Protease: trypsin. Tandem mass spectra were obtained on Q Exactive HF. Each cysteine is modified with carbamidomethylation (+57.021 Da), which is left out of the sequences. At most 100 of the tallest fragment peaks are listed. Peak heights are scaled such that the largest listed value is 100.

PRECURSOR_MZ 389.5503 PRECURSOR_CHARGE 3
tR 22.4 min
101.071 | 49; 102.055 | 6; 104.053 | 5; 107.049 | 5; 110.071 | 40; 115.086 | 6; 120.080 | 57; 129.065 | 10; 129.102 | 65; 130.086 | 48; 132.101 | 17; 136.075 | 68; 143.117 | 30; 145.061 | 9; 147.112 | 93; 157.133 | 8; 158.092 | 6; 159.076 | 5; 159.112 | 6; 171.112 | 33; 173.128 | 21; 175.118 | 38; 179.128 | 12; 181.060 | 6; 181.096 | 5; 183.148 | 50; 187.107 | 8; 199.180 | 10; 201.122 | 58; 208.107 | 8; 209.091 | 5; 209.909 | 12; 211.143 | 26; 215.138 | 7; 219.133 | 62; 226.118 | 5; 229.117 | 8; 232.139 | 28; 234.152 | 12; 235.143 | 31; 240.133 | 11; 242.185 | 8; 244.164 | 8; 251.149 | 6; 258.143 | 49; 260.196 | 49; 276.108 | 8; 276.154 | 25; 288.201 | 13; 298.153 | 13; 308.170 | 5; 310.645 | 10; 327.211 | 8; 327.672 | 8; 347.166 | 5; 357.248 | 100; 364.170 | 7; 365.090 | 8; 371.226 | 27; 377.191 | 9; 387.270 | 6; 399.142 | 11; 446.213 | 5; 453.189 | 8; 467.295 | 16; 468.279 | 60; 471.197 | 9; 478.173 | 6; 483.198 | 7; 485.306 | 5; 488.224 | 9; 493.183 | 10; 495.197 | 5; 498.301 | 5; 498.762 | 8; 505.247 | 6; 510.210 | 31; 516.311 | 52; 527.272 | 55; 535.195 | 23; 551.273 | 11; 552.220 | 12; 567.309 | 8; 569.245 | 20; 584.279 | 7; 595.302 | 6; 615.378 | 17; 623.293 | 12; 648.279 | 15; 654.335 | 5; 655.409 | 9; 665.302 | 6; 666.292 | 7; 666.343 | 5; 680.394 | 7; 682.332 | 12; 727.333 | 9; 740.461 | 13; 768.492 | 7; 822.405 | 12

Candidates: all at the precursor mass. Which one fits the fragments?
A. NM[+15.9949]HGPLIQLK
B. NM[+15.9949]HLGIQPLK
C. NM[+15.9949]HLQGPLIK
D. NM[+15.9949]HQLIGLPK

NM[+15.9949]HLGIQPLK, choice B.

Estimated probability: 98%
Fragment matches: y1 (147.112) | y2 (260.196) | y3 (357.248) | y3++ (179.128) | y4 (485.306) | y6 (655.409) | y7 (768.492) | b3 (399.142) | b5 (569.245) | b6 (682.332) | y1-H2O (129.102) | y1-NH3 (130.086) | y2-H2O (242.185) | y4-H2O (467.295) | y4-NH3 (468.279) | b4-NH3 (495.197) | b5-CH4SO (505.247) | b5-NH3 (552.220) | b6-NH3 (665.302) | a6 (654.335) | internal HLG (308.170) | immonium Q (101.071) | immonium M (104.053) | immonium H (110.071)